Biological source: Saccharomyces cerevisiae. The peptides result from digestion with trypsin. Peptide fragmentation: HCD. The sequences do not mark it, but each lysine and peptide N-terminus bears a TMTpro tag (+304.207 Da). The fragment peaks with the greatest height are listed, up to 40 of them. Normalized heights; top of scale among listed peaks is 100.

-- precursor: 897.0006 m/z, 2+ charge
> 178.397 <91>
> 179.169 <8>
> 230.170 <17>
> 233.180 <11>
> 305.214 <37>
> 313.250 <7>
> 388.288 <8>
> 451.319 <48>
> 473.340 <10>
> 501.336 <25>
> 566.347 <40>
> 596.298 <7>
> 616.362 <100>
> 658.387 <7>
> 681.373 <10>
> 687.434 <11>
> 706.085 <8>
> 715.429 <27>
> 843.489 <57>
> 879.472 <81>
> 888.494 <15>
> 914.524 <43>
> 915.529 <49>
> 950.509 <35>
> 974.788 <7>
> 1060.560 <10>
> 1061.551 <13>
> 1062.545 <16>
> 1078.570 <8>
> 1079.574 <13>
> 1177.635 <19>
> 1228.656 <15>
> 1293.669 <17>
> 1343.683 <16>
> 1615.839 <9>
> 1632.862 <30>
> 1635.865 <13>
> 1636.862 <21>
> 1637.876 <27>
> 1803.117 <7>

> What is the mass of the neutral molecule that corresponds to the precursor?
From (m/z − 1.00728) × 2 we get 1791.987 Da.

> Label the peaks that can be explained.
[(305.214, "tag ion"), (451.319, "y(1)"), (473.340, "a(2)"), (501.336, "b(2)"), (566.347, "y(2)"), (616.362, "b(3)"), (681.373, "y(3)"), (687.434, "a(4)"), (715.429, "b(4)"), (843.489, "b(5)"), (879.472, "y(5)"), (888.494, "precursor-NH3^2+"), (914.524, "b(6)"), (915.529, "b(6) isotope"), (950.509, "y(6)"), (1060.560, "y(7)-H2O"), (1061.551, "y(7)-NH3"), (1062.545, "y(7)-NH3 isotope"), (1078.570, "y(7)"), (1177.635, "y(8)")]

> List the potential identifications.
PVDVQAPTDDK (confidence 0.99)

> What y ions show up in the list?
y1, y2, y3, y5, y6, y7 and y8.

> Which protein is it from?
Nucleoporin NUP1 (NUP1, P20676), residues 620 to 630.

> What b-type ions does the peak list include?
b2, b3, b4, b5 and b6.

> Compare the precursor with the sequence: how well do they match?
Calc. m/z 897.0005, error +0.2 ppm.